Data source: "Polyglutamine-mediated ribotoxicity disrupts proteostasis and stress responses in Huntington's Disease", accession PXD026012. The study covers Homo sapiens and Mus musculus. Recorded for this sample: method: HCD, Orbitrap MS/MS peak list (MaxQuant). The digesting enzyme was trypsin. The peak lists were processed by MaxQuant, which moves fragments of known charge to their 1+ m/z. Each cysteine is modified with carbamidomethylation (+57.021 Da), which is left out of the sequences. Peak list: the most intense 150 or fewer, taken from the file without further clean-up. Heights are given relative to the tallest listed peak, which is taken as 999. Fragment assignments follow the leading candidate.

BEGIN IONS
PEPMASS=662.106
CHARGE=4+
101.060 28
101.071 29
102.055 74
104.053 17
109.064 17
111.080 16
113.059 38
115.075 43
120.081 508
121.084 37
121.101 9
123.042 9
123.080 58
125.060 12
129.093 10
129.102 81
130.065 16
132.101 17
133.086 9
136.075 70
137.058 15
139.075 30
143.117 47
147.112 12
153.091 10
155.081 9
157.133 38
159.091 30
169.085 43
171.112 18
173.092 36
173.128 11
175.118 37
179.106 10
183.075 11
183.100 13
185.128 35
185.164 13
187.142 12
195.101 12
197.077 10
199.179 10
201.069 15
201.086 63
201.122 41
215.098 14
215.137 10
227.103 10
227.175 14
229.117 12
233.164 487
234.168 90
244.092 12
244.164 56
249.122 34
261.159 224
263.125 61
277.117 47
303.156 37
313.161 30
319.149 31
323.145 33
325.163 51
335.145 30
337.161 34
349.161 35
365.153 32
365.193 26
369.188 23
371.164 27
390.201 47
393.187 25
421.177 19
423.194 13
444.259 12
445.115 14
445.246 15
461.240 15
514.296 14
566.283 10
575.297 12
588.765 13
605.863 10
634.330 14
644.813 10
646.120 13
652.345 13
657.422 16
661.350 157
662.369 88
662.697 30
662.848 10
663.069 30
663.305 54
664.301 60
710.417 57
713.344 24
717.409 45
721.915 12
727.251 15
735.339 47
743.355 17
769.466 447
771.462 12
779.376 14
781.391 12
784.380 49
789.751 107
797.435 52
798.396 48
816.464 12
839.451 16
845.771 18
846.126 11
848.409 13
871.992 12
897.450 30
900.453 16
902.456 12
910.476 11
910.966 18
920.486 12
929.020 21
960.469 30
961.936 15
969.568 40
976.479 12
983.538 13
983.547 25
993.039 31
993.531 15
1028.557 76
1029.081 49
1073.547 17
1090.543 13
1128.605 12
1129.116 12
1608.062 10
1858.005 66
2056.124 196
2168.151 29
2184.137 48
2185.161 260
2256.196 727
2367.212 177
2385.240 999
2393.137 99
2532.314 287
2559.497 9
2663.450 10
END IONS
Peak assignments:
y1 175.118
y7 769.466
y9 969.568
y11^2 605.863
y16^2 929.020
y17^2 993.039
y18 2056.124
y18^2 1028.557
y19 2185.161
y20 2256.196
y20^2 1128.605
y21 2385.240
y22 2532.314
b2 261.159
b3 390.201
b4 461.240
y19-NH3 2168.151
y21-H2O 2367.212
a2 233.164
internal-AV-CO 143.117
internal-AV 171.112
internal-EA-CO 173.092
internal-SL-CO 173.128
internal-EA-H2O 183.075
internal-EA 201.086
internal-SL 201.122
internal-DL 229.117
internal-QD 244.092
internal-FE-CO 249.122
internal-FE 277.117
imm Q 101.071
imm E 102.055
imm F 120.081
imm F iso1 121.084
a2 iso1 234.168
y20^2 iso1 1129.116
Assignment: LFEAEAQDLFRDIQSLPQKAAVR
Estimated confidence: 0.90
Competing matches: none
Modified residues: none | Elemental formula: C118H189N33O36 | Cleavages seen: 11 of 22 | Precursor neutral mass: 2644.395 Da | Order not shown by the fragments: D8-D12, I13-Q14, S15-L16, P17-V22